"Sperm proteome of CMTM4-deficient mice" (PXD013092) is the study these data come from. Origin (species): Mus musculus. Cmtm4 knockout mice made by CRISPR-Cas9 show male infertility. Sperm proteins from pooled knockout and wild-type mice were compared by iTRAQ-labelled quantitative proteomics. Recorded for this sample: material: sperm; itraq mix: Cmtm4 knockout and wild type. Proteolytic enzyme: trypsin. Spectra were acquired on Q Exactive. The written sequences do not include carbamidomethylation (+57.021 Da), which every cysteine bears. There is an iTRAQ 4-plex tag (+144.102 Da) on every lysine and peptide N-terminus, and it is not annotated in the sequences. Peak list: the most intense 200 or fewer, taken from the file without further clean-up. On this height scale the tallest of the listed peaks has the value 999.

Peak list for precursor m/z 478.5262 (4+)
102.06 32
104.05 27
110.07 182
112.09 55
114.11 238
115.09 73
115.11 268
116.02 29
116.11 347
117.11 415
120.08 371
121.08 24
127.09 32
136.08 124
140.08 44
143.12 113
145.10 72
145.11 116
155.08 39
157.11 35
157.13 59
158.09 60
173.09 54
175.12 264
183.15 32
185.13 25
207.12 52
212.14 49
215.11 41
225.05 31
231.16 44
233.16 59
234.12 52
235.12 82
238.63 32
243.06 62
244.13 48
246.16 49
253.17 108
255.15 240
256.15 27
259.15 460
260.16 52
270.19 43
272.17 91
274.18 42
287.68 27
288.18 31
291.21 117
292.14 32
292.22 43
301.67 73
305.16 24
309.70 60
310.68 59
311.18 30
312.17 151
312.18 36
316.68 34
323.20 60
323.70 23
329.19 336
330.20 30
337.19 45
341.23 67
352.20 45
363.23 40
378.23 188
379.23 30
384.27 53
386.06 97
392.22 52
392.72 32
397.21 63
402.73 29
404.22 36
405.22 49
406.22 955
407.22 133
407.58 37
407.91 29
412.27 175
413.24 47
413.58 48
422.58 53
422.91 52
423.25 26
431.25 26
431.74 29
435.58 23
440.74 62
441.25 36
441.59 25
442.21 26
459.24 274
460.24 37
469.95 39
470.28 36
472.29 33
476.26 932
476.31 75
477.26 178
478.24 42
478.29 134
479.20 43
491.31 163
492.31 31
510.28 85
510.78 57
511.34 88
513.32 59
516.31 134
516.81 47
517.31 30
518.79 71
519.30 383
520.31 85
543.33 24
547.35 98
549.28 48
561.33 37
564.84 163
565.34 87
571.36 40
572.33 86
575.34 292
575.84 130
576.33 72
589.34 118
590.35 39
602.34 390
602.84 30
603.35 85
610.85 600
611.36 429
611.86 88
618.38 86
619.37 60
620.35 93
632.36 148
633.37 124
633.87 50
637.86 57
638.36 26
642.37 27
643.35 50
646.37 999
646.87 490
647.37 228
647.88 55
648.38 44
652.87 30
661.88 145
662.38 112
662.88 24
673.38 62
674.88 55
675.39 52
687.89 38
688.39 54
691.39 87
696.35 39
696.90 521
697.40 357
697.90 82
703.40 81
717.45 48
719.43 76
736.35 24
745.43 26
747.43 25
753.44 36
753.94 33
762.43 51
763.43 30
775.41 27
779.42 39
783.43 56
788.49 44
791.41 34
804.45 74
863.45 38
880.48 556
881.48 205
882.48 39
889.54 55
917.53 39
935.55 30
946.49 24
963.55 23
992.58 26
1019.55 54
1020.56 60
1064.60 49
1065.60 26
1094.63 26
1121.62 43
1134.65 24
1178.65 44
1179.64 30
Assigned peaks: 110.07 (immonium H), 112.09 (immonium R-NH3), 114.11 (tag reporter), 115.11 (tag reporter), 116.11 (tag reporter), 117.11 (tag reporter), 120.08 (immonium F), 121.08 (immonium F 13C), 127.09 (int GP-CO), 145.10 (int TA-CO), 145.11 (whole tag), 155.08 (int GP), 157.11 (y1-H2O), 157.13 (int AI-CO), 158.09 (y1-NH3), 173.09 (int TA), 175.12 (y1), 185.13 (int AI), 207.12 (int PH-CO), 231.16 (a1), 235.12 (int PH), 238.63 (y4^2), 244.13 (int TAA), 255.15 (y2-NH3), 256.15 (y2-NH3 13C), 259.15 (b1), 260.16 (b1 13C), 270.19 (int IR), 272.17 (y2), 292.14 (int PHG), 311.18 (y3-H2O), 312.17 (y3-NH3), 329.19 (y3), 330.20 (y3 13C), 341.23 (int AIR), 378.23 (a2), 379.23 (a2 13C), 392.22 (y7^2), 392.72 (y7^2 13C), 406.22 (b2), 407.22 (b2 13C), 412.27 (int AAIR), 422.58 (b10^3), 422.91 (b10^3 13C), 423.25 (b10^3 13C2), 431.25 (y12^3), 440.74 (y8^2), 441.25 (y8^2 13C), 476.26 (y4), 477.26 (y4 13C), 491.31 (a3), 492.31 (a3 13C), 510.28 (y9-NH3^2), 510.78 (y9-NH3^2 13C), 516.31 (b8^2), 516.81 (b8^2 13C), 518.79 (y9^2), 519.30 (b3), 520.31 (b3 13C), 564.84 (b9^2), 565.34 (b9^2 13C), 575.34 (y10^2), 575.84 (y10^2 13C), 589.34 (y5), 590.35 (y5 13C), 602.34 (b4-H2O), 603.35 (b4-H2O 13C), 610.85 (y11^2), 611.36 (y11^2 13C), 611.86 (y11^2 13C2), 620.35 (b4), 637.86 (y12-NH3^2), 638.36 (y12-NH3^2 13C), 646.37 (y6), 647.37 (y6 13C), 648.38 (y6 13C2), 652.87 (b11-H2O^2), 661.88 (b11^2), 662.38 (b11^2 13C), 662.88 (b11^2 13C2), 673.38 (b5-H2O), 687.89 (y13-H2O^2), 688.39 (y13-NH3^2), 691.39 (b5), 696.90 (y13^2), 697.40 (y13^2 13C), 697.90 (y13^2 13C2), 753.44 (y14^2), 753.94 (y14^2 13C), 762.43 (b6), 763.43 (b6 13C), 783.43 (y7), 863.45 (y8-NH3), 880.48 (y8), 881.48 (y8 13C), 882.48 (y8 13C2), 1019.55 (y9-NH3), 1020.56 (y9-NH3 13C)
Leading candidate: NFLTAAIRPHGIFGPR
Probability: 99%
Modified residues: only the fixed ones
Chemical formula: C86[13C]3H139N26[15N]O20
Share of listed intensity explained: 72%
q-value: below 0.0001
Protein: Sterol-4-alpha-carboxylate 3-dehydrogenase, decarboxylating (Nsdhl, Q9R1J0)
Residues: 181-196
Species: Mus musculus
Measured neutral mass: 1910.076 Da
Stretches of unproven order: none